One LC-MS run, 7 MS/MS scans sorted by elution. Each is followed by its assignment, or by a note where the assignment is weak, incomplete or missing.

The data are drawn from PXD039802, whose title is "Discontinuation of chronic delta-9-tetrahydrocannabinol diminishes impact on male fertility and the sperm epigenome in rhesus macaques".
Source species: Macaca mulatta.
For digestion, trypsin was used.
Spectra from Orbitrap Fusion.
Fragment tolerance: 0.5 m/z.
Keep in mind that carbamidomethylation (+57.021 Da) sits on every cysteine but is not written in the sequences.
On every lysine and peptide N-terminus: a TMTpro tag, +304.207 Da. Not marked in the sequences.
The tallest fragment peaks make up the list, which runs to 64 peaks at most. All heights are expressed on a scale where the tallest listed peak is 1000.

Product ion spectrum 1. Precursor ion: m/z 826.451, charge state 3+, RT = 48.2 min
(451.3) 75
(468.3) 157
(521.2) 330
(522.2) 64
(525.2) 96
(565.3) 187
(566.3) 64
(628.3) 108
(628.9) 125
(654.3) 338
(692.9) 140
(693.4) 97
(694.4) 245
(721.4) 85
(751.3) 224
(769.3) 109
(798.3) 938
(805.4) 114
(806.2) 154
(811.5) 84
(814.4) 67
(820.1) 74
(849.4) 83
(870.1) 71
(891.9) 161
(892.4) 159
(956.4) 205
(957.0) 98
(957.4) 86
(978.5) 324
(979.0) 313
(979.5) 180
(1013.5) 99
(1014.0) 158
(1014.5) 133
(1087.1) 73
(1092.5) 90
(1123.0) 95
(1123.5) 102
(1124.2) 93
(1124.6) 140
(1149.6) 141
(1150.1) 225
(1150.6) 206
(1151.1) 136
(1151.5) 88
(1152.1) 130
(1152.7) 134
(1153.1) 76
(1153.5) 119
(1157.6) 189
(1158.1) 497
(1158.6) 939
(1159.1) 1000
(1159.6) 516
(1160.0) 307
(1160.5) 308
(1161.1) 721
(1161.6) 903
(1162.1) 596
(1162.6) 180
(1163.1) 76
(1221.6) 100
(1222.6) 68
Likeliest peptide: TDSLQNEEKEENK selected as M+1
Probability: 90%
Alternative assignments: none found
Intensity explained: 18% | Cleavages seen: 8 of 12 | Protein: Sperm surface protein Sp17 (SPA17, F6THH3)
Peak annotations: 451.3: y1, 521.2: b2, 522.2: b2 isotope, 565.3: y2, 566.3: y2 isotope, 692.9: y6^2, 694.4: y3, 721.4: b4, 805.4: y4-18 or y8-18^2, 814.4: y8^2, 820.1: precursor-18^3, 849.4: b5, 891.9: b10^2, 956.4: b11^2, 978.5: y11^2, 1013.5: b12^2, 1092.5: b7, 1221.6: b8, 1222.6: b8 isotope

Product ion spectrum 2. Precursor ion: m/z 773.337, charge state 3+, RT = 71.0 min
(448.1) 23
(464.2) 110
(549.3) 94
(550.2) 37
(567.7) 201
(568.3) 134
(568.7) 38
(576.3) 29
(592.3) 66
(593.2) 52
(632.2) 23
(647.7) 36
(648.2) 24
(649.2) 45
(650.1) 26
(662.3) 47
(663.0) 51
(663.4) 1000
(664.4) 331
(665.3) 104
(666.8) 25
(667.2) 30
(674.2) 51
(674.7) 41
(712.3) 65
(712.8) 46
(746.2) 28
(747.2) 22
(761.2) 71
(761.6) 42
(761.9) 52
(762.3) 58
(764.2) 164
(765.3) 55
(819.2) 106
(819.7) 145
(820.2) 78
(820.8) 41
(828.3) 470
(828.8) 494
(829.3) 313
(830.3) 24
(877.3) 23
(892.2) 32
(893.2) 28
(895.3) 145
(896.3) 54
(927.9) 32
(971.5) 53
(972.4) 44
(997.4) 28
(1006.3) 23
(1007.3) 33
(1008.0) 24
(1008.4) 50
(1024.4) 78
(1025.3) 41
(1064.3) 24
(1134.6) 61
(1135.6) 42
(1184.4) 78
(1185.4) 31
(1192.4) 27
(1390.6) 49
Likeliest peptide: MLNPPNYCEMDGQCER
Probability: 99%
Alternative assignments: none found
Intensity explained: 61% | Cleavages seen: 11 of 15 | Protein: WAP four-disulfide core domain protein 5 (SLPI, A0A5F7ZQ54)
Peak annotations: 448.1: y7^2, 464.2: y3, 549.3: b2, 550.2: b2 isotope, 567.7: b7^2, 592.3: y4, 632.2: y5-17, 647.7: b8^2, 649.2: y5, 663.4: b3, 664.4: b3 isotope, 674.2: y10^2, 712.3: b9^2, 746.2: y6-18, 764.2: y6, 765.3: y6 isotope, 819.2: y13-18^2, 828.8: y13^2, 877.3: y7-18, 895.3: y7, 896.3: y7 isotope, 927.9: b13^2, 971.5: b6, 1008.0: b14^2, 1024.4: y8, 1025.3: y8 isotope, 1134.6: b7, 1135.6: b7 isotope, 1184.4: y9, 1185.4: y9 isotope

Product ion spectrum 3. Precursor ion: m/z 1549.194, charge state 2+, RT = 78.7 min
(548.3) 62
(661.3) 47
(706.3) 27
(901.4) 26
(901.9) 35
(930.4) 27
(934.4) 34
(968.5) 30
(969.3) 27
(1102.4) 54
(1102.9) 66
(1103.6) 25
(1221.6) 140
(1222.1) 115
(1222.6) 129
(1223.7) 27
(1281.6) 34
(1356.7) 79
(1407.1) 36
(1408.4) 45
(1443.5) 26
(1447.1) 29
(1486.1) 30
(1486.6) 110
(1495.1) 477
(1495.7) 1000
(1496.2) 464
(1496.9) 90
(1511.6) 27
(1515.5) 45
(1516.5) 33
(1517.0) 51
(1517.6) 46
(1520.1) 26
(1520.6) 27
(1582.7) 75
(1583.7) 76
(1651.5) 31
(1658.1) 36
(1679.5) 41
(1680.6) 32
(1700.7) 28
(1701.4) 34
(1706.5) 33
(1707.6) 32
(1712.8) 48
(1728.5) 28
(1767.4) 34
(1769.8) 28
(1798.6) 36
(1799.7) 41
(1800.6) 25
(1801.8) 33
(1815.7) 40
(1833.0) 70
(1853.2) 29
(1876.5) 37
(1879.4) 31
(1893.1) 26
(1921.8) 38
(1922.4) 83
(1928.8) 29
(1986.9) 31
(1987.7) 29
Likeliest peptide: CPVCLSM(ox)EGCPEGTTEEMCPK selected as M+1
Probability: 90%
Alternative assignments: none found
Intensity explained: 12% | Cleavages seen: 7 of 20
Peak annotations: 548.3: y2, 661.3: b3, 934.4: b5, 968.5: y5, 1281.6: y8-18, 1356.7: y9, 1486.6: a10, 1582.7: y11, 1712.8: a12, 1928.8: y14

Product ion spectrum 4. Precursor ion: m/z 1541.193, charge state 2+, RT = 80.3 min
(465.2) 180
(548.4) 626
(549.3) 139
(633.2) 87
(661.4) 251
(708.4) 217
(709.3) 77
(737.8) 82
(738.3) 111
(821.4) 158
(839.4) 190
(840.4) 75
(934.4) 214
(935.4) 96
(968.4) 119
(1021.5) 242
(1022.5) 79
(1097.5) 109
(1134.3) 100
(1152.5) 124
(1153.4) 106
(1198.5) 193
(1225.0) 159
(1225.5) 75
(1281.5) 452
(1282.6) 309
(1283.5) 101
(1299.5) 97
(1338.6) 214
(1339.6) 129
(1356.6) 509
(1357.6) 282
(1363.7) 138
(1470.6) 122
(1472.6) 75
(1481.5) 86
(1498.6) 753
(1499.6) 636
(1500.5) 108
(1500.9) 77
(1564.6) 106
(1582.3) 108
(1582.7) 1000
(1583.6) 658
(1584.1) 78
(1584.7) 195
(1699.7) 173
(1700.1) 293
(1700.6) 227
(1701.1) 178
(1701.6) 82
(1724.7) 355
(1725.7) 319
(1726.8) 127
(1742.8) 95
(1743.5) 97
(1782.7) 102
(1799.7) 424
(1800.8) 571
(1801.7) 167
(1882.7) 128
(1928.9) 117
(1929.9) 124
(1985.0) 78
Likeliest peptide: CPVCLSMEGCPEGTTEEMCPK selected as M+1
Probability: 99%
Alternative assignments: none found
Intensity explained: 78% | Cleavages seen: 17 of 20
Peak annotations: 465.2: b1, 548.4: y2, 549.3: y2 isotope, 633.2: a3, 661.4: b3, 708.4: y3, 709.3: y3 isotope, 821.4: b4, 839.4: y4, 840.4: y4 isotope, 934.4: b5, 935.4: b5 isotope, 968.4: y5, 1021.5: b6, 1022.5: b6 isotope, 1097.5: y6, 1152.5: b7, 1153.4: b7 isotope, 1198.5: y7, 1281.5: b8, 1282.6: b8 isotope, 1299.5: y8, 1338.6: b9, 1356.6: y9, 1357.6: y9 isotope, 1470.6: a10, 1498.6: b10, 1499.6: b10 isotope, 1564.6: y11-18, 1582.7: y11, 1583.6: y11 isotope, 1724.7: b12, 1725.7: b12 isotope, 1742.8: y12, 1782.7: y13-17, 1799.7: y13, 1800.8: y13 isotope, 1882.7: b14, 1928.9: y14, 1929.9: y14 isotope

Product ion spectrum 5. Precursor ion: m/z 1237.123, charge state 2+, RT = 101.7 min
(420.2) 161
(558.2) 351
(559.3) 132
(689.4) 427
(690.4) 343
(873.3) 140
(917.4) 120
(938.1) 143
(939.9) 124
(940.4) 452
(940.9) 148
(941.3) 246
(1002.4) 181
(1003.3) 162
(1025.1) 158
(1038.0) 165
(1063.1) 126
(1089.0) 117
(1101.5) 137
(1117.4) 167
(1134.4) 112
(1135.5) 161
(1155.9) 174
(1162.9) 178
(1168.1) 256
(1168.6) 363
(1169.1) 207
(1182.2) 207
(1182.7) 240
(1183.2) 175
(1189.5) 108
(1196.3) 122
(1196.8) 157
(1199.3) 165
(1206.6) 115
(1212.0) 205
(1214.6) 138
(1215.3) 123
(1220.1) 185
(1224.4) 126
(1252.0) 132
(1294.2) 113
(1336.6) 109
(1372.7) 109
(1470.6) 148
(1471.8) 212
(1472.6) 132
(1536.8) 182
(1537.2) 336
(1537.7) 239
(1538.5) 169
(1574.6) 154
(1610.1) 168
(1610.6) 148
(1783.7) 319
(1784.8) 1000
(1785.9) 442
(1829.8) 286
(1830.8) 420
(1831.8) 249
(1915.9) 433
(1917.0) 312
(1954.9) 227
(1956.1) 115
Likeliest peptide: DVGLPLCQ(deam)ALVEAEDGNPDR
Probability: 80%
Alternative assignments: none found
Peak annotations: 420.2: b1, 558.2: y5, 559.3: y5 isotope, 689.4: b4, 873.3: y8, 940.4: y17-18^2, 1002.4: y9, 1101.5: y10, 1214.6: y11, 1372.7: b10, 1471.8: b11, 1472.6: b11 isotope, 1574.6: y14, 1784.8: y16, 1785.9: y16 isotope, 1915.9: b15, 1917.0: b15 isotope, 1954.9: y18, 1956.1: y18 isotope

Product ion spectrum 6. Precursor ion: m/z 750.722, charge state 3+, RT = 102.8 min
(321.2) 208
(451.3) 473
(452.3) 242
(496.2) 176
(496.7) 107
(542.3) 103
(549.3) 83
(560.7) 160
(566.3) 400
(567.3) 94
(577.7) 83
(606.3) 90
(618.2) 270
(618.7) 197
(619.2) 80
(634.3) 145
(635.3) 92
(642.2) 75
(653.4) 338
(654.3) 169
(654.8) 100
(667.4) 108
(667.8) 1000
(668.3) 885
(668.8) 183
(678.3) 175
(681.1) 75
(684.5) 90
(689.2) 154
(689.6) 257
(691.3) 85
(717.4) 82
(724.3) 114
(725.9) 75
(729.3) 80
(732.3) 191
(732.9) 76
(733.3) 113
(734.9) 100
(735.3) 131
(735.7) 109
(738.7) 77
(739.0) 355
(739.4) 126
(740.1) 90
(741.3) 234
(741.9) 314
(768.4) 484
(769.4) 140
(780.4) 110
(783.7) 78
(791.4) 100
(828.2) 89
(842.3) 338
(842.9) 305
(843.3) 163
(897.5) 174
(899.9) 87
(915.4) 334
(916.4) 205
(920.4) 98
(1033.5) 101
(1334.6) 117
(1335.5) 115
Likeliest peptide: FPELEAEDVFDSDK selected as M+1
Probability: 99%
Alternative assignments: none found
Intensity explained: 47% | Cleavages seen: 11 of 13
Peak annotations: 451.3: y1, 549.3: b2, 560.7: b7^2, 566.3: y2, 567.3: y2 isotope, 618.2: b8^2, 653.4: y3, 654.3: y3 isotope, 667.8: b9^2, 678.3: b3, 732.3: b10-18^2, 741.9: b10^2, 768.4: y4, 769.4: y4 isotope, 791.4: b4, 842.3: b12^2, 899.9: b13^2 or y13^2, 915.4: y5, 916.4: y5 isotope, 920.4: b5, 1334.6: b9, 1335.5: b9 isotope

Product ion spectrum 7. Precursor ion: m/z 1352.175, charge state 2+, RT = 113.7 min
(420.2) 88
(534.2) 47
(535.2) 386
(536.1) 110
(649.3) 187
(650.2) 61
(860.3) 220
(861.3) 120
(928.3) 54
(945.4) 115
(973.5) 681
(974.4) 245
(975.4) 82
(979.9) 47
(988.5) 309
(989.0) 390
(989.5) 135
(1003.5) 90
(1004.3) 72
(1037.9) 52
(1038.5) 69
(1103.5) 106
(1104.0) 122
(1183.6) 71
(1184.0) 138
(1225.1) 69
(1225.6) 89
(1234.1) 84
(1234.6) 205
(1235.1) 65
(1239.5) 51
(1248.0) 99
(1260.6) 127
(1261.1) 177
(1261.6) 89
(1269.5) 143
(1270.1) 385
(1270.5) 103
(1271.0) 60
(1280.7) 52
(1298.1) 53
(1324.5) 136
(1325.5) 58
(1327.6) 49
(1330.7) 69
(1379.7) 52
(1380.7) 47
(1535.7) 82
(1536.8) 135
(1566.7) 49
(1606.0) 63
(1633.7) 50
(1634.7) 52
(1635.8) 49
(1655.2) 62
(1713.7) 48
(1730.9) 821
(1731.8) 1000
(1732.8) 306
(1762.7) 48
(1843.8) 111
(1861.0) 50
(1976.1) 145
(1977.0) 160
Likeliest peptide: DDNPNLPPLVRPEVDVMCTAF
Probability: 99%
Alternative assignments: none found
Intensity explained: 69% | Cleavages seen: 16 of 20
Peak annotations: 420.2: b1, 535.2: b2, 536.1: b2 isotope, 649.3: b3, 650.2: b3 isotope, 860.3: b5, 861.3: b5 isotope, 945.4: a6, 973.5: b6, 974.4: b6 isotope, 989.0: b15^2, 1103.5: b17^2, 1184.0: b18^2, 1234.6: b19^2, 1260.6: b20-18^2, 1270.1: b20^2, 1280.7: b9, 1324.5: y11, 1325.5: y11 isotope, 1379.7: b10, 1380.7: b10 isotope, 1535.7: b11, 1536.8: y13, 1633.7: y14, 1634.7: y14 isotope, 1730.9: y15, 1731.8: y15 isotope, 1843.8: y16, 1861.0: b14, 1976.1: b15, 1977.0: b15 isotope